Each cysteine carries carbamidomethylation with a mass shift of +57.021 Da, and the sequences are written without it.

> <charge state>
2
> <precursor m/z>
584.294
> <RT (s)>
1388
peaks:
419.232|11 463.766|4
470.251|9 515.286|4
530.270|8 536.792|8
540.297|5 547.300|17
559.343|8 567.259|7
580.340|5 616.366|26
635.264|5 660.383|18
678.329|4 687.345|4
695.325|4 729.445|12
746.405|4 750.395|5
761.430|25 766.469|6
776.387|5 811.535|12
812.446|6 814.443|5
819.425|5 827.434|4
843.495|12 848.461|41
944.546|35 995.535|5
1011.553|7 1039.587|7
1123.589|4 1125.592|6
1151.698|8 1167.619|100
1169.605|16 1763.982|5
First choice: DGFSTLQFPR
Chance of being right: 99%
Close rivals: none close
Share of listed intensity explained: 24%
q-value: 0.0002
Organism: Mus musculus
Matched peaks:
mz,ion
547.300,y4
660.383,y5
761.430,y6
848.461,y7
995.535,y8
530.270,y4-NH3

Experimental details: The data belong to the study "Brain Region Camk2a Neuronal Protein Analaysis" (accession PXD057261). The sample derives from Mus musculus. Sample details: extract: BONCAT-labelled protein enrichment (DBCO beads). The proteins underwent trypsin digestion. MS used: timsTOF Pro.